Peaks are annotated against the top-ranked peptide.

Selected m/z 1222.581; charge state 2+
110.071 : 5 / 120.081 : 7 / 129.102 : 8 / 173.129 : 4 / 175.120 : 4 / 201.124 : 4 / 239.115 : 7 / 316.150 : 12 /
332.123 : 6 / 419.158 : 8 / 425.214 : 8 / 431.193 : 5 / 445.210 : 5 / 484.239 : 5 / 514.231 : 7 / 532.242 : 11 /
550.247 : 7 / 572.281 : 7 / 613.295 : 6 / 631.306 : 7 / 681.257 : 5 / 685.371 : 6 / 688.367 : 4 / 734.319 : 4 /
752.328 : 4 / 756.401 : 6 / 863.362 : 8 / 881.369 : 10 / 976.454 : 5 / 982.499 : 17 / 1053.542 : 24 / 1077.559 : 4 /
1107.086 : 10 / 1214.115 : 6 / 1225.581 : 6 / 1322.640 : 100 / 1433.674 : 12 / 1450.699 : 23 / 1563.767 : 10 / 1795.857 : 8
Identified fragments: 1322.640 -> y12; 1053.542 -> y9; 1450.699 -> y13; 982.499 -> y8; 316.150 -> b3; 1433.674 -> y13-NH3; 532.242 -> b5-H2O; 881.369 -> b8; 1563.767 -> y14; 1795.857 -> y16; 863.362 -> b8-H2O; 419.158 -> internal-SVCE; 425.214 -> y3; 572.281 -> y4; 631.306 -> b6-H2O; 120.081 -> immonium F; 550.247 -> b5; 756.401 -> y6; 613.295 -> y11^2; 685.371 -> y5; 1225.581 -> y11; 445.210 -> b4-H2O; 976.454 -> b9-H2O; 175.120 -> y1; 201.124 -> b2; 734.319 -> b7-H2O; 752.328 -> b7; 173.129 -> a2
Peptide call: SIDFSVCEIQPGDAPEALFSYR
Confidence: 99%
Chemical formula: C109H162N26O36S | Explained intensity: 82% | Bond coverage: 16 of 21 | Neutral mass: 2443.147 Da | Residues whose order the peaks leave open: S1-I2, F4-S5, G12-D13, P15-E16, S20-Y21

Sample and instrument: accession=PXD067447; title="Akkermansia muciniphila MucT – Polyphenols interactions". Taxonomy: Akkermansia muciniphila ATCC BAA-835. Recorded for this sample: strain: MucT (ATCC BAA-835); material: cells; medium: basal medium; treatment: vehicle control; time: 12 h. Protease used: trypsin. How were the spectra acquired? On Orbitrap Exploris 480, using HCD.